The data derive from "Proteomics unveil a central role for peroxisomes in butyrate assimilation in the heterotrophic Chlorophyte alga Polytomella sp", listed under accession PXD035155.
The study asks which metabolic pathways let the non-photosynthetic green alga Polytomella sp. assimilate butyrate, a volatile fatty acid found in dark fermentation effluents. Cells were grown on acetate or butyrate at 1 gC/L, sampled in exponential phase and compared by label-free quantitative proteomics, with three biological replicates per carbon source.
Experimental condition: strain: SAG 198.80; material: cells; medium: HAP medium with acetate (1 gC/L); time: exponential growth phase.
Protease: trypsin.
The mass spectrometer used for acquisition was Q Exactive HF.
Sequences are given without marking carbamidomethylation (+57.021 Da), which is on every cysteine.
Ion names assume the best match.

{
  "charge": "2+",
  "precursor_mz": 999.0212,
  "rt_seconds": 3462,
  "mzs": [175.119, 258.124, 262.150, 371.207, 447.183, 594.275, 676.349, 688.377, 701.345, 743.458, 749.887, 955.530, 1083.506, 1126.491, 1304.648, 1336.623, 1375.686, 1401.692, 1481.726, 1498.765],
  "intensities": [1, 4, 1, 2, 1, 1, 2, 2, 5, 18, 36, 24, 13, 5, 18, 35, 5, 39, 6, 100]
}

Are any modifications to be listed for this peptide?
No, nothing to report.

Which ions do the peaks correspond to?
ion	m/z
y(1)	175.119
b(2)	258.124
b(3)	371.207
b(6)-NH3	676.349
y(6)	743.458
y(13)^2	749.887
y(8)	955.530
y(11)	1304.648
y(12)	1401.692
y(13)-NH3	1481.726
y(13)	1498.765

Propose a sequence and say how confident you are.
1. WALQPPGYEPDWLIGVR | very strong

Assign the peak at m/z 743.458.
The ion at m/z 743.458 is y(6), corresponding to the last 6 residues (WLIGVR), charge 1+.

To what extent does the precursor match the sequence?
The calculated m/z is 999.0176, so the error is +3.6 ppm.

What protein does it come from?
Glycylpeptide N-tetradecanoyltransferase (PPAR00522_LOCUS17394, A0A7S0VEK5, Polytomella parva), residues 105 to 121.